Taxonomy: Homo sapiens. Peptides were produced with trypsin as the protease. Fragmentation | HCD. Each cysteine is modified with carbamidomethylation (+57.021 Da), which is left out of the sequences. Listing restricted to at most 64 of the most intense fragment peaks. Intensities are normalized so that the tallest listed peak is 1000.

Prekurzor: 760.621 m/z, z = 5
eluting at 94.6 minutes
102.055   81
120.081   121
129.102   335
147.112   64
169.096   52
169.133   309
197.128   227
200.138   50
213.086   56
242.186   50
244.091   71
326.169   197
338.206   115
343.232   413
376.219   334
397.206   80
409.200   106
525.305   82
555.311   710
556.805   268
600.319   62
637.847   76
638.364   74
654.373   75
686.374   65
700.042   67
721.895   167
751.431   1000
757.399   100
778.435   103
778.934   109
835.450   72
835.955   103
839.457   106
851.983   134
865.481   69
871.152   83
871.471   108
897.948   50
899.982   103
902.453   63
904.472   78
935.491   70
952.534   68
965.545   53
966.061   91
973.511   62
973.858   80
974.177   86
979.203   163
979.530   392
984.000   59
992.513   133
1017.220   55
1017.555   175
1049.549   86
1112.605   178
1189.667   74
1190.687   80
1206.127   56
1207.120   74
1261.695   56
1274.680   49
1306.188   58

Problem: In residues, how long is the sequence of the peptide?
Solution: Length: 35 residues.

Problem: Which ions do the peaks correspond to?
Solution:
  147.11 y1
  343.23 y3
  555.31 y5
  654.37 y6
  751.43 y7
  376.22 y7^2+
  979.53 y9
  1189.67 y11
  851.98 y16^2+
  965.55 y18^2+
  242.19 b2
  686.37 b6
  757.40 b7
  904.47 b8
  1017.56 b9
  1274.68 b11
  637.85 b11^2+
  721.90 b13^2+
  778.44 b14^2+
  835.45 b15^2+
  899.98 b16^2+
  600.32 b16^3+
  935.49 b17^2+
  992.51 b18^2+
  1206.13 b22^2+
  979.20 b27^3+
  129.10 y1-18
  984.00 b18-17^2+
  1261.70 b23-17^2+
  169.10 PA internal
  169.13 PV-28 internal
  197.13 PV internal
  200.14 KA internal
  213.09 PD internal
  244.09 NE internal
  326.17 PLD internal
  397.21 APLD internal
  102.06 Imm-E
  120.08 Imm-F
  778.93 b14^2+ isotope
  835.96 b15^2+ isotope

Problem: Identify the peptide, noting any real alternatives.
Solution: {"KISELDAFLKEPALNEANLSNLKAPLDIPVPDPVK": "confident"}